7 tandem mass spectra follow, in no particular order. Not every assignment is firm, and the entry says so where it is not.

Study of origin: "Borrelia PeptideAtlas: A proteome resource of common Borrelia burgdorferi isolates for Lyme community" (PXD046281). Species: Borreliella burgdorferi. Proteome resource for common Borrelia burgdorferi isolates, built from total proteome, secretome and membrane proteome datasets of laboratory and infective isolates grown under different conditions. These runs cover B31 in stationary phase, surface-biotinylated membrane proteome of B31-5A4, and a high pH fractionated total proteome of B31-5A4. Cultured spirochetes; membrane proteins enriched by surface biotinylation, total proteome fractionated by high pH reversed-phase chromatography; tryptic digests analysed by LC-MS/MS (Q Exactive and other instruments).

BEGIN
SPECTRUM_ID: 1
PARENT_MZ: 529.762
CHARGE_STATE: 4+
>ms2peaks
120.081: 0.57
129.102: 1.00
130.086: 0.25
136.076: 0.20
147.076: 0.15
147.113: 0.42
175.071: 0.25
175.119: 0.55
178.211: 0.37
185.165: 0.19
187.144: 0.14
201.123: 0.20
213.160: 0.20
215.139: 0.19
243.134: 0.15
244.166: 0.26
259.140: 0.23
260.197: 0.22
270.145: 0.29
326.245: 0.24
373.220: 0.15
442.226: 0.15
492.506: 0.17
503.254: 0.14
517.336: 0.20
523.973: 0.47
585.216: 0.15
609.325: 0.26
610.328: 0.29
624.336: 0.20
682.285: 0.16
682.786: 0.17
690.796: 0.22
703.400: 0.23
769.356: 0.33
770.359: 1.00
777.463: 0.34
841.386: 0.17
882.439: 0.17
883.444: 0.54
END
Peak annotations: no ion series assigned
Proposed peptide: no reliable match

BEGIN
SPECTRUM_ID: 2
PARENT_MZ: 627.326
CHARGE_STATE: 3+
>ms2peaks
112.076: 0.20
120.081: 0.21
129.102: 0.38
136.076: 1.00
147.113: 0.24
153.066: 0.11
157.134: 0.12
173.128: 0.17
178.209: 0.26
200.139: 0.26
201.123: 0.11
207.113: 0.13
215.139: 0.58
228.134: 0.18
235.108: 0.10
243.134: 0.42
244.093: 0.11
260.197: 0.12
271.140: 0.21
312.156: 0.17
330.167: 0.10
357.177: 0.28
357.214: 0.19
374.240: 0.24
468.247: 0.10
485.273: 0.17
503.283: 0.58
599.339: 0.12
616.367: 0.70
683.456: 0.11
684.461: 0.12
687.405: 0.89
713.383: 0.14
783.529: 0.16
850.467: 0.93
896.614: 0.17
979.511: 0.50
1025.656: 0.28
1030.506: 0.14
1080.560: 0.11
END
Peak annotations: no ion series assigned
Proposed peptide: no confident match

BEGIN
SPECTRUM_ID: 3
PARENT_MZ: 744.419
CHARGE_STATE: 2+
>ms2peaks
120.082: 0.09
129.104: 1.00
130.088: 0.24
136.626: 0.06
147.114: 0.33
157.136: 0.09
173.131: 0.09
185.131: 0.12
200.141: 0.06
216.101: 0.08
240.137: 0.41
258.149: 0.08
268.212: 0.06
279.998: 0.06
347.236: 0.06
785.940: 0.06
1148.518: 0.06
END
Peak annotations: no ion series assigned
Proposed peptide: none found

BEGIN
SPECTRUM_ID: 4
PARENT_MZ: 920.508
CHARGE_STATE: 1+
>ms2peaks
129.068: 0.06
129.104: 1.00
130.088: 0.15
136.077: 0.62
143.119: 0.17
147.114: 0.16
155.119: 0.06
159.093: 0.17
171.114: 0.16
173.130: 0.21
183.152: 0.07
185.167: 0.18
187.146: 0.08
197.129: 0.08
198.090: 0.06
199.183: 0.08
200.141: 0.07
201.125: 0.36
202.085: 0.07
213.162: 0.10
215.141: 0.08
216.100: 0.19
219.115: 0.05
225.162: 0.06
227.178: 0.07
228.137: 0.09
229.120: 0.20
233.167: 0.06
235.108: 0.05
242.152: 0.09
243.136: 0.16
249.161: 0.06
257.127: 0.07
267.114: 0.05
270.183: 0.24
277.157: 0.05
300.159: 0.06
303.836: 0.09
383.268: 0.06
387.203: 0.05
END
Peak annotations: no ion series assigned
Proposed peptide: no peptide assigned

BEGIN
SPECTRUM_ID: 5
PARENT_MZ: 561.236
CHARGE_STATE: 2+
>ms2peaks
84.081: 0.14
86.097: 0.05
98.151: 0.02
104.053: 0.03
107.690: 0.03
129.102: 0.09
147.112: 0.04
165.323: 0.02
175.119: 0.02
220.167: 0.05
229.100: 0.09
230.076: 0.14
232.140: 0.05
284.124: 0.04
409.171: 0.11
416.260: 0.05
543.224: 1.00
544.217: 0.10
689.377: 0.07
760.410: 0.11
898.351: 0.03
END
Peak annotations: no ion series assigned
Proposed peptide: not identified

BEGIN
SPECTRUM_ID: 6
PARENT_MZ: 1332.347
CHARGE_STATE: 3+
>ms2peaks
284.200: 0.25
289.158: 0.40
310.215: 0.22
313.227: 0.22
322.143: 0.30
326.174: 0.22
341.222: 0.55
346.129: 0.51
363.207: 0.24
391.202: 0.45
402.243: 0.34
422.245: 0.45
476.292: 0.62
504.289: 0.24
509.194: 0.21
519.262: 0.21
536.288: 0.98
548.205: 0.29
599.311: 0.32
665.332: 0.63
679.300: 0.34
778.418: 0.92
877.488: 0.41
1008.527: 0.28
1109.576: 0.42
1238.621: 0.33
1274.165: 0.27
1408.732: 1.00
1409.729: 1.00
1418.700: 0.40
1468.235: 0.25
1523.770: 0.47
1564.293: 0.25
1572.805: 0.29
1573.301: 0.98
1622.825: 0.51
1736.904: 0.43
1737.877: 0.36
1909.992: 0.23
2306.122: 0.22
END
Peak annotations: 422.25 y4 | 536.29 y5 +N | 665.33 y6 +E | 778.42 y7 +L | 877.49 y8 +V | 1008.53 y9 +M | 1109.58 y10 +T | 1238.62 y11 +E | 1408.73 y13 +GL | 1523.77 y14 +D | 1622.83 y15 +V | 1909.99 y18 +SSI | 2306.12 y22 | 1274.17 y24^2+ +IK | 1418.70 y27^2+ +SSD | 1468.24 y28^2+ +V | 1573.30 y30^2+ +PI | 284.20 b3 +GIL | 341.22 b4 +G | 504.29 b5 +Y | 519.26 y5-17 | 1564.29 y30-18^2+ | 313.23 a4 | 476.29 a5 | 310.22 int. PIV | 322.14 int. GYT | 326.17 int. DPI | 346.13 int. TED | 509.19 int. YTED | 599.31 int. PIVSSD | 1409.73 y13 isotope
Proposed peptide: GILGYTEDPIVSSDIKGN(+0.98)SHSSIVDGLETMVLENGFAK via the M+1 peak [0.99]
Matched intensity: 82%; Cleavages seen: 20 of 37; Residues whose order the peaks leave open: G1-L3, T6-D8, P9-I10, S12-D14, I15-K16, G17-H20, S21-I23, G26-L27, G35-K38

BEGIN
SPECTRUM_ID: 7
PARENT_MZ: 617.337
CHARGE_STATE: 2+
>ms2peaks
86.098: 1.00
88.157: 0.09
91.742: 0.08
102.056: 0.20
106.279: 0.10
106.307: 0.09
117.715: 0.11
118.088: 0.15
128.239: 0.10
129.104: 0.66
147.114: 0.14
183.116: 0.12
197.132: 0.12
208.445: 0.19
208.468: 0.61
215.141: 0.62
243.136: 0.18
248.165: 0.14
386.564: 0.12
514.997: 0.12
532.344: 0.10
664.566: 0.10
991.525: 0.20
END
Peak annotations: no ion series assigned
Proposed peptide: no confident match